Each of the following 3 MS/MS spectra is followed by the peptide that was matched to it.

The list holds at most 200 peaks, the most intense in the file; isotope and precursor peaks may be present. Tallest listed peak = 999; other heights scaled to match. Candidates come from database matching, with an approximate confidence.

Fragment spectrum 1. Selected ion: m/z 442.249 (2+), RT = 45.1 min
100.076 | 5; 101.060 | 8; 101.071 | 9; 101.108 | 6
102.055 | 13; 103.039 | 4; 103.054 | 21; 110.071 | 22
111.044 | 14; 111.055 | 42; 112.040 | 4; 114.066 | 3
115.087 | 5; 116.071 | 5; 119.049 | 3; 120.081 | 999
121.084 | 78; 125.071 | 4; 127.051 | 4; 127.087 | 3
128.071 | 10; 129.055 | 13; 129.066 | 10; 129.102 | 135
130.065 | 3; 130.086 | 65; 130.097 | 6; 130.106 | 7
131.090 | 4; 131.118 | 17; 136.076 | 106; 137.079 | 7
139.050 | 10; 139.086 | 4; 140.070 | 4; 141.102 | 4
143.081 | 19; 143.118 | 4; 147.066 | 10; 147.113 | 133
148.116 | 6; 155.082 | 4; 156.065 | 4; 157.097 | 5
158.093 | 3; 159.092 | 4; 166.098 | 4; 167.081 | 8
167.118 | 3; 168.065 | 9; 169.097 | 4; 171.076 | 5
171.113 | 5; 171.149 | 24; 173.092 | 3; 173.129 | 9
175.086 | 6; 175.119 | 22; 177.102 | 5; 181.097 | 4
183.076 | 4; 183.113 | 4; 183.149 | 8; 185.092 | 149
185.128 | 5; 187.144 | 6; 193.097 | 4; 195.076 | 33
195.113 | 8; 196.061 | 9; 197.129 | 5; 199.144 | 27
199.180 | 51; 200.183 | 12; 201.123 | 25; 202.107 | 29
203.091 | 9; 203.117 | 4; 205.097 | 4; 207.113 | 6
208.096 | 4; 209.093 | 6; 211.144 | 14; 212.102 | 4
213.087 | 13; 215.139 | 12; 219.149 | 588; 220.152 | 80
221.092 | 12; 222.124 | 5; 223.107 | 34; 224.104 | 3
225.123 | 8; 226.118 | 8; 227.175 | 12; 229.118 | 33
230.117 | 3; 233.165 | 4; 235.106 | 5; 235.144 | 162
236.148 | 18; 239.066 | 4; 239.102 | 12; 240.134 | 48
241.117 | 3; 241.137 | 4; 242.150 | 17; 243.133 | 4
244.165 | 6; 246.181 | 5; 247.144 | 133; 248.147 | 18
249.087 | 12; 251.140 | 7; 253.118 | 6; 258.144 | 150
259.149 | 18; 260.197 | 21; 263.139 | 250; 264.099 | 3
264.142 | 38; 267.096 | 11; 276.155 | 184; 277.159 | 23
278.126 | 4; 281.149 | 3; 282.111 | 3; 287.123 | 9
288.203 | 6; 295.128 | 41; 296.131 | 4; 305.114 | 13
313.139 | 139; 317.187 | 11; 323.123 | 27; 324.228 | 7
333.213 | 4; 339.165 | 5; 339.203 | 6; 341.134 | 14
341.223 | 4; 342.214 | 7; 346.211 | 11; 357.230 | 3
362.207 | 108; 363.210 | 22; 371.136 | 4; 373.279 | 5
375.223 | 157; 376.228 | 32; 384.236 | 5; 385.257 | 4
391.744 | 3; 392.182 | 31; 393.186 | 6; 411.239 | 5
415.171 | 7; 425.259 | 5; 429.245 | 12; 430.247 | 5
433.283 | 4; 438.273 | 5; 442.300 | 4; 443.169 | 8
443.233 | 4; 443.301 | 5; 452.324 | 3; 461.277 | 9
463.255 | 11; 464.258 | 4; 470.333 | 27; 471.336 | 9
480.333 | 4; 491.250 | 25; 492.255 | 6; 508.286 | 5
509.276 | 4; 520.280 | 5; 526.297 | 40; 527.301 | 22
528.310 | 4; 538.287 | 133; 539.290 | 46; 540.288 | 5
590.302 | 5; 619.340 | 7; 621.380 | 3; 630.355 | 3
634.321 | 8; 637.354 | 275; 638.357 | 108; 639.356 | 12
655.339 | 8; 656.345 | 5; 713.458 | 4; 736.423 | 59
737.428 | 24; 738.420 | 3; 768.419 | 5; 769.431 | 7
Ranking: {"FVVYVEK": "99%"}
Modified residues: none
Calculated monoisotopic mass: 882.4851 Da
Species: Drosophila melanogaster
Peak assignments:
  147.113 y1+
  276.155 y2+
  375.223 y3+
  538.287 y4+
  637.354 y5+
  736.423 y6+
  247.144 b2+
  346.211 b3+
  509.276 b4+
  129.102 y1-H2O+
  130.086 y1-NH3+
  258.144 y2-H2O+
  520.280 y4-H2O+
  619.340 y5-H2O+
  219.149 a2+
  171.149 int(VV-CO)
  199.144 int(VV)
  201.123 int(VE-CO)
  229.118 int(VE)
  235.144 int(VY-CO)
  263.139 int(VY)
  362.207 int(VVY)
  392.182 int(YVE)
  461.277 int(VVYV)
  491.250 int(VYVE)
  101.108 K immonium
  102.055 E immonium
  120.081 F immonium
  136.076 Y immonium
  121.084 F immonium iso1
  131.090 y1-NH3+ iso1
  137.079 Y immonium iso1
  148.116 y1+ iso1
  220.152 a2+ iso1
  236.148 int(VY-CO) iso1
  248.147 b2+ iso1
  259.149 y2-H2O+ iso1
  264.142 int(VY) iso1
  277.159 y2+ iso1
  363.210 int(VVY) iso1
  376.228 y3+ iso1
  393.186 int(YVE) iso1
  492.255 int(VYVE) iso1
  539.290 y4+ iso1
  638.357 y5+ iso1
  639.356 y5+ iso2
  737.428 y6+ iso1

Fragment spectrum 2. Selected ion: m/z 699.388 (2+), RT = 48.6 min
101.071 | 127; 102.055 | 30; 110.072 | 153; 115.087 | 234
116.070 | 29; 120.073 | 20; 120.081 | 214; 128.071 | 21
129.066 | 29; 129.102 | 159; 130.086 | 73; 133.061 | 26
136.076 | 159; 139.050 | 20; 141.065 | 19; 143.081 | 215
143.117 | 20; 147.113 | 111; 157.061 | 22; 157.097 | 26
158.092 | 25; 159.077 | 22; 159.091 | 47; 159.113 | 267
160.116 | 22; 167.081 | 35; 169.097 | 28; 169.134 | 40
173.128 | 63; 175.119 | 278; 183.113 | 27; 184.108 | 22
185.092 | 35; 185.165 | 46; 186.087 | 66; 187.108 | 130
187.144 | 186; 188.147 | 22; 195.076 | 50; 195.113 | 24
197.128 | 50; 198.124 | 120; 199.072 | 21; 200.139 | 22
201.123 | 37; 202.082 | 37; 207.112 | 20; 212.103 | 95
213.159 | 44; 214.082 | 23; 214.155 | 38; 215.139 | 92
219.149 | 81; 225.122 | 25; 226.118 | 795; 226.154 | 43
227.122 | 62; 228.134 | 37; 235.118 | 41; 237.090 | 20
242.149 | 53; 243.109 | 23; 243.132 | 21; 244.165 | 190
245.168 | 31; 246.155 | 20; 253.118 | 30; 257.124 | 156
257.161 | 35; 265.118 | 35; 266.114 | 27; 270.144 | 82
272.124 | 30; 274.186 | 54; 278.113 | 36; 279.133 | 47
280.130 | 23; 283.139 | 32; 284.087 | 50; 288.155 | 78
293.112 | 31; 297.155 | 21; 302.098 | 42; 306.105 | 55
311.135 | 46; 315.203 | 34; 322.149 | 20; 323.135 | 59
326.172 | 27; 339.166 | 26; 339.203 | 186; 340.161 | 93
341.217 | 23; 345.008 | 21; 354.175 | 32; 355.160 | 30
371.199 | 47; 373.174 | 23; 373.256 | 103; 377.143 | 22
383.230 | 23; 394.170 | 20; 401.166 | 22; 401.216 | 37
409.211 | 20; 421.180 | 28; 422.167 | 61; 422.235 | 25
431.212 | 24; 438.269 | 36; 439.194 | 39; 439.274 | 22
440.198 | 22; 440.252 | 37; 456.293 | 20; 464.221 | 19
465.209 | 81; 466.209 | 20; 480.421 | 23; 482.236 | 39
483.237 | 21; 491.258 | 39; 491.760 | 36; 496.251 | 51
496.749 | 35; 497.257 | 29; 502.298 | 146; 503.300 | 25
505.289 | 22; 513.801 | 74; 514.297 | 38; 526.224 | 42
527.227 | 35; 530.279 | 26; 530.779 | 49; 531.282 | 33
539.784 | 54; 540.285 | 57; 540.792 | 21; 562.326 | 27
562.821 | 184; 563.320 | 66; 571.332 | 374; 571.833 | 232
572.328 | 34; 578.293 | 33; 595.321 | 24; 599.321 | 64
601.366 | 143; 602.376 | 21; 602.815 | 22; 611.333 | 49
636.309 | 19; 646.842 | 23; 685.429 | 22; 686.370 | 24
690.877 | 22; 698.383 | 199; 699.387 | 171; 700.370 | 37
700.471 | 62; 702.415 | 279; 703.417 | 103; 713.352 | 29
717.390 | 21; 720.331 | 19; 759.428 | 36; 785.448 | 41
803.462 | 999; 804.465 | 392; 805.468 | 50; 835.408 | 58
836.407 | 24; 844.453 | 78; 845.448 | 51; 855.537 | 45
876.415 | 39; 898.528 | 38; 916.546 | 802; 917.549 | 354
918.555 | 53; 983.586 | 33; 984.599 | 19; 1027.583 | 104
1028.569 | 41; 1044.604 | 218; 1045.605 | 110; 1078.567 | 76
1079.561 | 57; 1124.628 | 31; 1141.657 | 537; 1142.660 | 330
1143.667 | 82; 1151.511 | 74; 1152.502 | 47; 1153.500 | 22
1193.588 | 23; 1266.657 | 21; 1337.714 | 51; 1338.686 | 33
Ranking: {"AANPQITTVEVVR": "99%"}
Modified residues: none
Calculated monoisotopic mass: 1396.7674 Da
Species: Drosophila melanogaster
Peak assignments:
  175.119 y1+
  274.186 y2+
  373.256 y3+
  502.298 y4+
  601.366 y5+
  702.415 y6+
  803.462 y7+
  916.546 y8+
  1044.604 y9+
  1141.657 y10+
  571.332 y10++
  143.081 b2+
  257.124 b3+
  354.175 b4+
  482.236 b5+
  595.321 b6+
  158.092 y1-NH3+
  257.161 y2-NH3+
  785.448 y7-H2O+
  898.528 y8-H2O+
  1027.583 y9-NH3+
  513.801 y9-H2O++
  1124.628 y10-NH3+
  562.326 y10-H2O++
  562.821 y10-NH3++
  464.221 b5-H2O+
  465.209 b5-NH3+
  578.293 b6-NH3+
  115.087 a2+
  690.877 p-NH3++
  699.387 p++
  173.128 int(TV-CO)
  183.113 int(TV-H2O)
  184.108 int(NP-CO)
  186.087 int(AN)
  187.144 int(IT-CO)
  197.128 int(IT-H2O)
  198.124 int(PQ-CO)
  201.123 int(TV)
  212.103 int(NP)
  214.155 int(QI-CO)
  215.139 int(IT)
  226.118 int(PQ)
  242.149 int(QI)
  283.139 int(ANP)
  339.203 int(PQI)
  340.161 int(NPQ)
  431.212 int(TTVE)
  440.252 int(PQIT)
  101.071 Q immonium
  102.055 E immonium
  188.147 int(IT-CO) iso1
  227.122 int(PQ) iso1
  466.209 b5-NH3+ iso1
  483.237 b5+ iso1
  503.300 y4+ iso1
  514.297 y9-H2O++ iso1
  563.320 y10-NH3++ iso1
  571.833 y10++ iso1
  703.417 y6+ iso1
  804.465 y7+ iso1
  805.468 y7+ iso2
  917.549 y8+ iso1
  918.555 y8+ iso2
  1045.605 y9+ iso1
  1142.660 y10+ iso1
  1143.667 y10+ iso2

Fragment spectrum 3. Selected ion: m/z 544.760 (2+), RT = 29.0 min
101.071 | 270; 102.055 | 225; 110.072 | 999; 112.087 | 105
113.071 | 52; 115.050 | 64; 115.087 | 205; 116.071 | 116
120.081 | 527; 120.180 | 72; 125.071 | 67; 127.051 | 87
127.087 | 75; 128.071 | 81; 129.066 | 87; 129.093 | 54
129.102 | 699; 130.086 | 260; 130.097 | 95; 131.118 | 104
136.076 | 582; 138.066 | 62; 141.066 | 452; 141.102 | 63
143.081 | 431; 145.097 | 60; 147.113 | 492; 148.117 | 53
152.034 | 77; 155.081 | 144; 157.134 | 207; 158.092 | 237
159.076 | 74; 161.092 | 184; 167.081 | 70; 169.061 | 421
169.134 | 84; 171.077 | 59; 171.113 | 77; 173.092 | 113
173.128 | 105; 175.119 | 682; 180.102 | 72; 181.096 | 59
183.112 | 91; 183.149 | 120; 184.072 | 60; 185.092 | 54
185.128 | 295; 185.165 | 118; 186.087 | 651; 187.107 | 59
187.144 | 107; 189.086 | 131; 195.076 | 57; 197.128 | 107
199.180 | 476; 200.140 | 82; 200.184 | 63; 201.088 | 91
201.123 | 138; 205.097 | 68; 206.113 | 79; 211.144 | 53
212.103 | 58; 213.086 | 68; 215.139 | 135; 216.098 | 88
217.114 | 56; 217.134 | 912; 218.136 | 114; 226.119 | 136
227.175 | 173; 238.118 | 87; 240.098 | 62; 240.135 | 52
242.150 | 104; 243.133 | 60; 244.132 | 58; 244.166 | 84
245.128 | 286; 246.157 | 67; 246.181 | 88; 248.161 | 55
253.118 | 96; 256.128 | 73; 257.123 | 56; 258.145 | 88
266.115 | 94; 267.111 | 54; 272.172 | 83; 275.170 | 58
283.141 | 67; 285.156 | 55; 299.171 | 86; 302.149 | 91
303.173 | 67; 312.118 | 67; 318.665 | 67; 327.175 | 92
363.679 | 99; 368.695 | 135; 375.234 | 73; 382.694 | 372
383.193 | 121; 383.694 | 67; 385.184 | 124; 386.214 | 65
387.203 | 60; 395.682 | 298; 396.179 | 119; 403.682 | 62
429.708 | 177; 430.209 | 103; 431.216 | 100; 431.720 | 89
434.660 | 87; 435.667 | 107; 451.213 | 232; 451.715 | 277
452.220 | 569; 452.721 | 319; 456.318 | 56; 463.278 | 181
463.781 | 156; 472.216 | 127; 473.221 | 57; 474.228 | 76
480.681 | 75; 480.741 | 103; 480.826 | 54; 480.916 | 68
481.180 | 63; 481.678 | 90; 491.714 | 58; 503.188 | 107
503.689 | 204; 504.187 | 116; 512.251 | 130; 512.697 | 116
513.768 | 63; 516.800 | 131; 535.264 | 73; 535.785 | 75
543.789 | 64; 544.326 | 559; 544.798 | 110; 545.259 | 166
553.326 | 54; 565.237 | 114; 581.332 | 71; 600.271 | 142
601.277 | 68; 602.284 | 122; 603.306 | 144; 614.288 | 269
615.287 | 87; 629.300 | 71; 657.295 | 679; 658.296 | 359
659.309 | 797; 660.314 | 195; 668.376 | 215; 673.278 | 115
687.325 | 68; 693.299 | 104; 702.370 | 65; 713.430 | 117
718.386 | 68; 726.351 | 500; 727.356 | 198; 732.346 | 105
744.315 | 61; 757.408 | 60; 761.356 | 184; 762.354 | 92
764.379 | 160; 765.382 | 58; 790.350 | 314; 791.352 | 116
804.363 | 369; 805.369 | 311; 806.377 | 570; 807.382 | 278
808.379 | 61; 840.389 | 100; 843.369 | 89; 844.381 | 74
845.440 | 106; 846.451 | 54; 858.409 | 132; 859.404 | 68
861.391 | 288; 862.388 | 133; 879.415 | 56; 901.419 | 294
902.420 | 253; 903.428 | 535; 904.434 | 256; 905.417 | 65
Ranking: {"LANPQDM(ox)QR": "90%"}
Modified residues: oxidation on M7
Calculated monoisotopic mass: 1087.5080 Da
Species: Drosophila melanogaster
Peak assignments:
  175.119 y1+
  303.173 y2+
  565.237 y4+
  693.299 y5+
  790.350 y6+
  395.682 y6++
  185.128 b2+
  299.171 b3+
  158.092 y1-NH3+
  386.214 y3-CH4SO+
  629.300 y5-CH4SO+
  726.351 y6-CH4SO+
  363.679 y6-CH4SO++
  157.134 a2+
  101.071 Q immonium
  112.087 R-NH3 immonium
  727.356 y6-CH4SO+ iso1
  791.352 y6+ iso1

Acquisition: Taxon: Drosophila melanogaster. The proteins were cleaved with trypsin. Setup: Q Exactive, HCD.